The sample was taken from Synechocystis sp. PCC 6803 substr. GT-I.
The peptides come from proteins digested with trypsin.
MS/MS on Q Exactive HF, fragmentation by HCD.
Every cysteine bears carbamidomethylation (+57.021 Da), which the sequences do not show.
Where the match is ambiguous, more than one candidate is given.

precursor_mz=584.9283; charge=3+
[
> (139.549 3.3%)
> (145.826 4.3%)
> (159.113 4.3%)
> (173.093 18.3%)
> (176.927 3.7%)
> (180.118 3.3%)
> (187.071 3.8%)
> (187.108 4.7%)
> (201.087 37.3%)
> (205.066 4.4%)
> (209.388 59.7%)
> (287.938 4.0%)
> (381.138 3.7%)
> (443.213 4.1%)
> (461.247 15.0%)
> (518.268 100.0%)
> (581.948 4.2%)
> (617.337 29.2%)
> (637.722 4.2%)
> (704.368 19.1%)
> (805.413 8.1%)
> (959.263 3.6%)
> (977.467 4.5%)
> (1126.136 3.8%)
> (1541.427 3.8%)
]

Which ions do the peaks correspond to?
  461.247 y4
  518.268 y5 +G
  617.337 y6 +V
  704.368 y7 +S
  805.413 y8 +T
  977.467 y10 +GD
  201.087 b2 +AE
  443.213 b4 +IE
  173.093 a2
  159.113 int. SV-CO
  187.071 int. EG
  187.108 int. SV
  205.066 int. M[Oxidation]G

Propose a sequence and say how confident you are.
AEIEGEM[Oxidation]GDTSVGSQAR
Conf.: 99%

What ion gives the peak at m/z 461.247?
The identity of the m/z 461.247 peak is y4: the last 4 residues (SQAR), charge 1+.

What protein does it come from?
Protein RecA (recA, P74737), residues 155 to 171.

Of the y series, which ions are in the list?
y4, y5, y6, y7, y8 and y10.